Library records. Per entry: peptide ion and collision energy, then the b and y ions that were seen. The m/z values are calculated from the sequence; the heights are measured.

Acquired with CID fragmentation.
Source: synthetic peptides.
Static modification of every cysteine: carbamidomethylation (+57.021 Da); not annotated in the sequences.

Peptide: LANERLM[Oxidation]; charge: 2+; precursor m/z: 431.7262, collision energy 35
166.05 = 7.0 <y1>
185.13 = 29.0 <b2>
279.14 = 10.0 <y2>
299.17 = 4.0 <b3>
339.67 = 23.0 <y5(2+)>
375.18 = 8.0 <y6(2+)>
564.28 = 14.0 <y4>
584.32 = 9.0 <b5>
678.32 = 100.0 <y5>
697.40 = 13.0 <b6>
749.36 = 13.0 <y6>

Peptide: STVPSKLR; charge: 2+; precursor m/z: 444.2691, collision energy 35
175.12 = 2.0 <y1>
189.09 = 5.0 <b2>
288.20 = 3.0 <y2>
300.67 = 31.0 <b6(2+)>
350.23 = 22.0 <y6(2+)>
400.75 = 2.0 <y7(2+)>
416.30 = 3.0 <y3>
503.33 = 6.0 <y4>
600.38 = 100.0 <y5>
699.45 = 6.0 <y6>

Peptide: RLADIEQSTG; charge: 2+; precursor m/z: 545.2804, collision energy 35
177.09 = 12.5 <y2>
264.12 = 12.5 <y3>
341.23 = 8.3 <b3>
392.18 = 16.7 <y4>
413.72 = 12.5 <b7(2+)>
456.26 = 8.3 <b4>
457.24 = 20.8 <b8(2+)>
507.76 = 100.0 <b9(2+)>
521.22 = 20.8 <y5>
569.34 = 33.3 <b5>
698.38 = 33.3 <b6>
826.44 = 50.0 <b7>
913.47 = 41.7 <b8>

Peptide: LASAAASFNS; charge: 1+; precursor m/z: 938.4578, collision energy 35
367.16 = 5.7 <y3>
414.23 = 5.7 <b5>
454.19 = 3.8 <y4>
485.27 = 39.6 <b6>
525.23 = 32.1 <y5>
572.30 = 24.5 <b7>
596.27 = 28.3 <y6>
667.30 = 24.5 <y7>
719.37 = 100.0 <b8>
754.34 = 47.2 <y8>
825.37 = 3.8 <y9>
833.42 = 98.1 <b9>

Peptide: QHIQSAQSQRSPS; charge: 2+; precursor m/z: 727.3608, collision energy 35
266.12 = 11.1 <b2>
290.13 = 11.1 <y3>
379.21 = 22.2 <b3>
446.24 = 66.7 <y4>
574.29 = 33.3 <y5>
582.80 = 22.2 <b10(2+)>
594.80 = 22.2 <y11(2+)>
626.31 = 88.9 <b11(2+)>
661.33 = 77.8 <y6>
663.33 = 44.4 <y12(2+)>
674.84 = 44.4 <b12(2+)>
789.38 = 44.4 <y7>
860.42 = 22.2 <y8>
947.45 = 100.0 <y9>
1008.49 = 11.1 <b9>
1075.51 = 55.6 <y10>
1188.60 = 44.4 <y11>

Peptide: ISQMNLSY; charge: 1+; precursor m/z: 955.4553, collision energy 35
329.18 = 4.0 <b3>
382.20 = 1.0 <y3>
460.22 = 5.0 <b4>
496.24 = 6.0 <y4>
574.27 = 35.0 <b5>
627.28 = 9.0 <y5>
687.35 = 100.0 <b6>
755.34 = 16.0 <y6>
774.38 = 87.0 <b7>
842.37 = 2.0 <y7>

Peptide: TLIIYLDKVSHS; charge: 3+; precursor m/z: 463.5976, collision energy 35
215.14 = 12.0 <b2>
328.22 = 2.0 <b3>
429.21 = 2.0 <y4>
474.74 = 4.0 <y8(2+)>
531.28 = 20.0 <y9(2+)>
587.83 = 100.0 <y10(2+)>
644.37 = 2.0 <y11(2+)>

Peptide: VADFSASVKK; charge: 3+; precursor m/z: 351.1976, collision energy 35
171.11 = 11.0 <b2>
286.14 = 1.0 <b3>
374.28 = 1.0 <y3>
383.73 = 8.0 <y7(2+)>
433.21 = 35.0 <b4>
441.24 = 100.0 <y8(2+)>
461.31 = 3.0 <y4>
476.76 = 82.0 <y9(2+)>
619.38 = 2.0 <y6>

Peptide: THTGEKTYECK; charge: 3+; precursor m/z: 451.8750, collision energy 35
147.11 = 1.2 <y1>
218.60 = 2.4 <y3(2+)>
239.11 = 36.9 <b2>
300.13 = 3.6 <y4(2+)>
307.14 = 28.6 <y2>
327.66 = 4.8 <b6(2+)>
340.16 = 7.1 <b3>
350.65 = 21.4 <y5(2+)>
378.19 = 6.0 <b7(2+)>
397.18 = 2.4 <b4>
414.70 = 13.1 <y6(2+)>
436.19 = 29.8 <y3>
459.72 = 2.4 <b8(2+)>
479.22 = 2.4 <y7(2+)>
507.73 = 27.4 <y8(2+)>
524.24 = 14.3 <b9(2+)>
526.23 = 13.1 <b5>
558.26 = 100.0 <y9(2+)>
599.25 = 28.6 <y4>
604.26 = 9.5 <b10(2+)>
626.78 = 7.1 <y10(2+)>
654.32 = 23.8 <b6>
700.30 = 15.5 <y5>

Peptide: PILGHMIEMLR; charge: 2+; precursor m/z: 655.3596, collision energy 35
211.14 = 9.0 <b2>
288.20 = 4.0 <y2>
324.23 = 8.0 <b3>
381.25 = 4.0 <b4>
381.72 = 1.0 <b7(2+)>
419.24 = 15.0 <y3>
465.24 = 29.0 <y7(2+)>
493.75 = 9.0 <y8(2+)>
511.76 = 7.0 <b9(2+)>
518.31 = 21.0 <b5>
548.29 = 20.0 <y4>
550.29 = 100.0 <y9(2+)>
568.30 = 4.0 <b10(2+)>
606.83 = 20.0 <y10(2+)>
649.35 = 6.0 <b6>
661.37 = 20.0 <y5>
762.43 = 10.0 <b7>
792.41 = 50.0 <y6>
891.48 = 10.0 <b8>
929.47 = 34.0 <y7>
986.49 = 55.0 <y8>
1022.52 = 4.0 <b9>
1099.58 = 50.0 <y9>
1135.60 = 9.0 <b10>
1212.66 = 1.0 <y10>

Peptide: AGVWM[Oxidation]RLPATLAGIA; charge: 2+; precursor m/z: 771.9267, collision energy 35
331.20 = 1.0 <y4>
444.28 = 2.0 <y5>
545.33 = 3.0 <y6>
550.29 = 2.0 <b10(2+)>
606.83 = 6.0 <b11(2+)>
616.37 = 1.0 <y7>
642.35 = 20.0 <b12(2+)>
658.36 = 4.0 <y12(2+)>
670.86 = 100.0 <b13(2+)>
707.90 = 5.0 <y13(2+)>
713.42 = 67.0 <y8>
717.35 = 3.0 <b6>
727.40 = 71.0 <b14(2+)>
736.41 = 5.0 <y14(2+)>
826.50 = 2.0 <y9>
830.43 = 21.0 <b7>
927.49 = 2.0 <b8>
982.60 = 2.0 <y10>
998.52 = 7.0 <b9>
1099.57 = 6.0 <b10>
1129.64 = 1.0 <y11>
1212.66 = 7.0 <b11>
1283.69 = 2.0 <b12>
1340.71 = 2.0 <b13>